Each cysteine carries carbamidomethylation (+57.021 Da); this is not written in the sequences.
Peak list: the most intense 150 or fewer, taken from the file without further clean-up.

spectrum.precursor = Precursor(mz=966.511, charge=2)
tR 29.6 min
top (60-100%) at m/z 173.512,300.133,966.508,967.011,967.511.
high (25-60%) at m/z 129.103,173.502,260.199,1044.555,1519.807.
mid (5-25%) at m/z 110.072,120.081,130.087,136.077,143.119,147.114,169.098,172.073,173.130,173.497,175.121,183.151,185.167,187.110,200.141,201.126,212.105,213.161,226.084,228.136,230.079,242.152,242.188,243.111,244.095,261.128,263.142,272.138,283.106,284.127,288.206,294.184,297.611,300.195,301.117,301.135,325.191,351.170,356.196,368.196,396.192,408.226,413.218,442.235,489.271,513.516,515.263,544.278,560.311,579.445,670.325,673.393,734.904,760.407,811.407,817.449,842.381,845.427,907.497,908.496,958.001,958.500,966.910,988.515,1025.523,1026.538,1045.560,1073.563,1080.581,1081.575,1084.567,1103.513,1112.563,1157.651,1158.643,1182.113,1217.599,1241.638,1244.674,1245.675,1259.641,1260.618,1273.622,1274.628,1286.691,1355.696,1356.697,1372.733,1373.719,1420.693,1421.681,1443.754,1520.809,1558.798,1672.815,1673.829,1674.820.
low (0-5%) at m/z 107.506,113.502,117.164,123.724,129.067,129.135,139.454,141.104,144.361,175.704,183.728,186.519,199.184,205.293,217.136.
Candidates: {"GNQIFQSLHSFLANDLK": "almost certain"}
PTMs: none; Elemental formula: C87H134N24O26; Calculated mass: 1930.9901 Da; Bonds covered: 14 of 16; Source protein: UPF0674 endoplasmic reticulum membrane protein YNR021W (YNR021W, P53723); Species: Saccharomyces cerevisiae
Interpreted peaks: 967.01 -> p²⁺ iso1 | 966.51 -> p²⁺ | 300.13 -> b3 | 967.51 -> p²⁺ iso2 | 1519.81 -> y13 | 260.20 -> y2 | 129.10 -> y1-H2O | 1044.56 -> y9 | 1372.73 -> y12 | 1244.67 -> y11 | 413.22 -> b4 | 147.11 -> y1 | 958.00 -> p-NH3²⁺ | 301.12 -> internal AND | 1520.81 -> y13 iso1 | 907.50 -> y8 | 958.50 -> p-NH3²⁺ iso1 | 489.27 -> y4 | 1245.68 -> y11 iso1 | 120.08 -> immonium F | 172.07 -> b2 | 1045.56 -> y9 iso1 | 908.50 -> y8 iso1 | 1025.52 -> b9 | 1157.65 -> y10 | 673.39 -> y6 | 560.31 -> y5 | 760.41 -> y13²⁺ | 1672.82 -> b15 | 283.11 -> b3-NH3 | 301.14 -> b3 iso1 | 1673.83 -> b15 iso1 | 1443.75 -> b13 | 242.19 -> y2-H2O | 1355.70 -> b12-NH3 | 396.19 -> b4-NH3 | 1084.57 -> a10 | 130.09 -> y1-NH3 | 1259.64 -> b11 | 1112.56 -> b10 | 1674.82 -> b15 iso2 | 272.14 -> a3 | 1356.70 -> b12-NH3 iso1 | 110.07 -> immonium H | 356.20 -> internal NQI

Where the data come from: The sample was sourced from Saccharomyces cerevisiae. Experimental condition: method: nano C18 LC, Orbitrap Fusion DDA, label-free. Digestion was done with trypsin. Fragmentation was done with HCD.